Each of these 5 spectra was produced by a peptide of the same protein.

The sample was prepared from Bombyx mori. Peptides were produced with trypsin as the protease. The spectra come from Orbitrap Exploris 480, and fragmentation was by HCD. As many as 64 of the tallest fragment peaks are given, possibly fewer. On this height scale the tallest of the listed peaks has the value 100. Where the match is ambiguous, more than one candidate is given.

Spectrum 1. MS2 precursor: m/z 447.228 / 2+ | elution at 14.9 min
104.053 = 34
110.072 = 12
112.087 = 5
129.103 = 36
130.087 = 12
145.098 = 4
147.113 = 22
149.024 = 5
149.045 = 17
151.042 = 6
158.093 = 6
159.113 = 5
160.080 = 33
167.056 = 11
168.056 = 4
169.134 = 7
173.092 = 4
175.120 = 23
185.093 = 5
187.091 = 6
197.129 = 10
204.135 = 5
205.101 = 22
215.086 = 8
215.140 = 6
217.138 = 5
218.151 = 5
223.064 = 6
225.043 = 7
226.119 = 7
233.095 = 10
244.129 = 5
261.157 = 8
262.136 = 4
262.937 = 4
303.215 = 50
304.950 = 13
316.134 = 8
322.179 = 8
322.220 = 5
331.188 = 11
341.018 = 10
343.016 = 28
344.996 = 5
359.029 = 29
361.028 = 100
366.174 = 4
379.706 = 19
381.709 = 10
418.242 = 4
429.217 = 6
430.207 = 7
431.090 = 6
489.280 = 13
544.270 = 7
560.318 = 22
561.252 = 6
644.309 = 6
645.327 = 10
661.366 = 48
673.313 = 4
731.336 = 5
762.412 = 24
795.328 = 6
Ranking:
* MTTAADKR (0.99)
Fragment annotation: 104.053: immonium M, 112.087: immonium R-17, 158.093: y1-17, 175.120: y1, 205.101: a2, 215.086: b2-18, 226.119: int. TAA-18, 233.095: b2, 244.129: int. TAA, 303.215: y2, 316.134: b3-18, 322.179: y6-18^2, 331.188: y6^2, 381.709: y7^2, 418.242: y3, 489.280: y4, 560.318: y5, 661.366: y6, 762.412: y7

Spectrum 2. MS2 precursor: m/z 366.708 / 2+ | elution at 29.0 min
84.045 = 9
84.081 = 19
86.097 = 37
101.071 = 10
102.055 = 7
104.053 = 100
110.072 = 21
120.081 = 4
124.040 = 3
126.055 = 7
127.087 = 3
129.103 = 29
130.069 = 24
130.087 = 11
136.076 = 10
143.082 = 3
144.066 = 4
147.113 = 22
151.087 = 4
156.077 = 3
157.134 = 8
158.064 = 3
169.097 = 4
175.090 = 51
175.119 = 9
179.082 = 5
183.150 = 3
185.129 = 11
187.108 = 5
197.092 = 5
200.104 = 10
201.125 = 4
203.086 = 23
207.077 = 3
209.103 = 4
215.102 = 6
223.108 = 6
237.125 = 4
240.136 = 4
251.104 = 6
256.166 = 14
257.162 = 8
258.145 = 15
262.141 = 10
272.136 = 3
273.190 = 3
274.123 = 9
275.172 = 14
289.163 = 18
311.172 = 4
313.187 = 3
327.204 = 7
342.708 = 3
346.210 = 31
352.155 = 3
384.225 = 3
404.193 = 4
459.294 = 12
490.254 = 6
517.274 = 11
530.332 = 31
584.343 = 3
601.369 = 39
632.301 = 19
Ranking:
* MAAIAQK (0.99)
Fragment annotation: 84.045: immonium Q-17, 84.081: immonium K-17, 86.097: immonium L/I, 101.071: immonium Q, 104.053: immonium M, 129.103: y1-18, 130.087: y1-17, 143.082: int. AA, 147.113: y1, 157.134: int. AI-28, 175.090: a2, 185.129: int. AI, 200.104: int. AQ, 203.086: b2, 256.166: int. AAI, 257.162: y2-18, 258.145: y2-17, 274.123: b3, 275.172: y2, 313.187: int. IAQ, 327.204: int. AAIA, 346.210: y3, 384.225: int. AIAQ, 459.294: y4, 530.332: y5, 584.343: y6-17, 601.369: y6

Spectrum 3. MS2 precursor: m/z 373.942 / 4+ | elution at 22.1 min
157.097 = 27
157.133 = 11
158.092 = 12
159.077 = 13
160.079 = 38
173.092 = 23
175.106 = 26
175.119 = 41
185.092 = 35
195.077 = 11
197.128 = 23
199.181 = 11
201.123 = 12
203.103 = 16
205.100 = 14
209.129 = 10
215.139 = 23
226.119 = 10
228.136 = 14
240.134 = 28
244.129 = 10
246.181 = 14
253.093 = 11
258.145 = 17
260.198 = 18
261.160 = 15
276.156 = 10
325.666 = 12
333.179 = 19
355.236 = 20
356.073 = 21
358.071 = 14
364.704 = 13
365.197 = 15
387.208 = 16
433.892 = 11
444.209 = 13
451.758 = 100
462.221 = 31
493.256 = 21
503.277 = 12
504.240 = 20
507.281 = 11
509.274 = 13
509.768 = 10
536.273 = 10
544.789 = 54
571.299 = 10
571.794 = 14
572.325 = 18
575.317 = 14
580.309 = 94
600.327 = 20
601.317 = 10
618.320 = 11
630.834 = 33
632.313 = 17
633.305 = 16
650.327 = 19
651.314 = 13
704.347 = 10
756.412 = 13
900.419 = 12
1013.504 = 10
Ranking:
* MTTAADKRDENLK (0.99)
Fragment annotation: 205.100: a2, 226.119: int. TAA-18, 244.129: int. TAA, 260.198: y2, 387.208: y10^3, 451.758: y7^2, 509.274: y8^2, 536.273: y9-17^2, 544.789: y9^2, 571.299: y10-18^2, 571.794: y10-17^2, 580.309: y10^2, 630.834: y11^2

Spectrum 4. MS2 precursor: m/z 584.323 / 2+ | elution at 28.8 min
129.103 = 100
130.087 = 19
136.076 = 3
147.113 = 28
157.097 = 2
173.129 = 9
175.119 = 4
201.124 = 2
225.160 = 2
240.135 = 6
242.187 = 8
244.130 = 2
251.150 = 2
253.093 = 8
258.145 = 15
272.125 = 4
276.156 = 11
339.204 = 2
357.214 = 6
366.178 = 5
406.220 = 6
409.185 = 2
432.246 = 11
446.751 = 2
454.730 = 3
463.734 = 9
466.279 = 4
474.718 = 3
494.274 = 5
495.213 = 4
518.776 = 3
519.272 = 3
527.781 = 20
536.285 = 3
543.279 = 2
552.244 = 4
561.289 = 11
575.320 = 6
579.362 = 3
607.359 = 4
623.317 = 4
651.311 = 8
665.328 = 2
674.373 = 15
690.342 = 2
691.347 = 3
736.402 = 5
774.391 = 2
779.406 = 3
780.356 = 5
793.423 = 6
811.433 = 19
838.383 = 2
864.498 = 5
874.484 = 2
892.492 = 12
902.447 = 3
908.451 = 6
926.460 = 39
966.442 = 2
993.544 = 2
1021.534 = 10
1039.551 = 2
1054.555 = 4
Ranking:
* LKDHLEGVEK (0.99)
Fragment annotation: 129.103: y1-18, 130.087: y1-17, 147.113: y1, 157.097: int. GV, 225.160: b2-17, 242.187: b2, 244.130: int. KD, 251.150: int. HL, 253.093: int. DH, 258.145: y2-18, 276.156: y2, 339.204: b3-18, 357.214: b3, 366.178: int. DHL, 406.220: y7^2, 432.246: y4, 446.751: b8^2, 454.730: y8-18^2, 463.734: y8^2, 466.279: a4, 494.274: b4, 518.776: y9-18^2, 519.272: y9-17^2, 527.781: y9^2, 543.279: y5-18, 561.289: y5, 575.320: prec-18^2, 579.362: a5, 607.359: b5, 674.373: y6, 736.402: b6, 793.423: b7, 811.433: y7, 864.498: a8, 874.484: b8-18, 892.492: b8, 908.451: y8-18, 926.460: y8, 993.544: a9, 1021.534: b9, 1054.555: y9

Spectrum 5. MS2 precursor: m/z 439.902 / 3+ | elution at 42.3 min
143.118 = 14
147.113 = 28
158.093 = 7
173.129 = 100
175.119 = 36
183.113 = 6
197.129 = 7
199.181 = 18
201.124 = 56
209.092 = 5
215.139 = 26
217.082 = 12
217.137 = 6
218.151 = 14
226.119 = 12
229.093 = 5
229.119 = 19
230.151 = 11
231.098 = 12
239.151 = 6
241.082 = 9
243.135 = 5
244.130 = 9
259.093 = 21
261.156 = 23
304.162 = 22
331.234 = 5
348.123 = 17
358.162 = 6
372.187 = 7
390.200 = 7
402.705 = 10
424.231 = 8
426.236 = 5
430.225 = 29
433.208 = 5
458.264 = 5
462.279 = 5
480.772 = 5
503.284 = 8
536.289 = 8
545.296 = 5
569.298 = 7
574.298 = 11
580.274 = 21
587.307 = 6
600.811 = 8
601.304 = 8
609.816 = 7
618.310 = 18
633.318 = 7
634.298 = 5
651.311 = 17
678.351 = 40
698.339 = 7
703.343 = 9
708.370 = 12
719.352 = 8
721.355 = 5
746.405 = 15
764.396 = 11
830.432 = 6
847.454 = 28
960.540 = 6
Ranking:
* VEEITKDIENK (0.99)
Fragment annotation: 147.113: y1, 201.124: a2, 229.119: b2, 244.130: y2-17, 261.156: y2, 358.162: b3, 372.187: y3-18, 390.200: y3, 424.231: y7^2, 458.264: int. ITKD, 480.772: y8^2, 503.284: y4, 536.289: y9-18^2, 545.296: y9^2, 600.811: y10-18^2, 601.304: y10-17^2, 609.816: y10^2, 618.310: y5, 746.405: y6, 830.432: y7-17, 847.454: y7, 960.540: y8

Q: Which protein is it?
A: Stathmin (692907, A0A8R2C7C4).

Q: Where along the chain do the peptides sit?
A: MAAIAQK (113-119), LKDHLEGVEK (167-176), MTTAADKR (196-203), MTTAADKRDENLK (196-208), VEEITKDIENK (279-289).

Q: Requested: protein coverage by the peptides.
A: 41 of 335 residues (12%).